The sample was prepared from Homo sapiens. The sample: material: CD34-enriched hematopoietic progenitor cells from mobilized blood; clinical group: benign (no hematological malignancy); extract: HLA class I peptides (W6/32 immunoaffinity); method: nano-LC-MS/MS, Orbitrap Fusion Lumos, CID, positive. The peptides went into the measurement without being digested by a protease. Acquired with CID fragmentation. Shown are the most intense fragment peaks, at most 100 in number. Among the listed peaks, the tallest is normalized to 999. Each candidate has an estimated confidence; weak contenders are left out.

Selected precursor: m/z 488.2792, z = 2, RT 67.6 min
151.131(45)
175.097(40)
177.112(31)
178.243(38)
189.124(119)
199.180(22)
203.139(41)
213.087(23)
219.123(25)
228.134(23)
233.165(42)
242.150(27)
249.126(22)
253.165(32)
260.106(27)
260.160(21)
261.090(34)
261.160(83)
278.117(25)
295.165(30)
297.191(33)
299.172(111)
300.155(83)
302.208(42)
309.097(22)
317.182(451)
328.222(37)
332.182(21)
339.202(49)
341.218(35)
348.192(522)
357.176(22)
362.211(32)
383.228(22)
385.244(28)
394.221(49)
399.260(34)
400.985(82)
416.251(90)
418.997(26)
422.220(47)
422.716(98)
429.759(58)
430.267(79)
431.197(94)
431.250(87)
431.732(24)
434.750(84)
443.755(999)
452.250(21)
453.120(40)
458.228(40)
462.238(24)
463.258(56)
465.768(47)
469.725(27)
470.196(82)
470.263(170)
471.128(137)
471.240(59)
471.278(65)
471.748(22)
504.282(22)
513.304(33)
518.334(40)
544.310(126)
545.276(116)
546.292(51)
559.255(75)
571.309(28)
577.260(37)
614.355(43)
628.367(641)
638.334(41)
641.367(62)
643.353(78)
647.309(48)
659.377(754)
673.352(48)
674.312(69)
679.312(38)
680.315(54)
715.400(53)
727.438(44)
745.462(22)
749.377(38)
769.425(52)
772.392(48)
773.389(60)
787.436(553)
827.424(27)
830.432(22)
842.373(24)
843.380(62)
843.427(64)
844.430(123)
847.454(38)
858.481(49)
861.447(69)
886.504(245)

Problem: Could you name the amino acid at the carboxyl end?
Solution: Alanine, written A.

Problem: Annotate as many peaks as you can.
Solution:
y2 189.124
int QV 228.134
a2 233.165
int LQ 242.150
b2 261.160
y3-H2O 299.172
y3-NH3 300.155
y3 317.182
int LQV 341.218
b3 348.192
y4 430.267
y5-H2O 513.304
b5 546.292
y6 628.367
b6-H2O 641.367
b6 659.377
y7 715.400
b7-H2O 769.425
b7 787.436
b8 886.504

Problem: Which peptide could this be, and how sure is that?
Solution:
#1 FLSPTLQVA (0.99)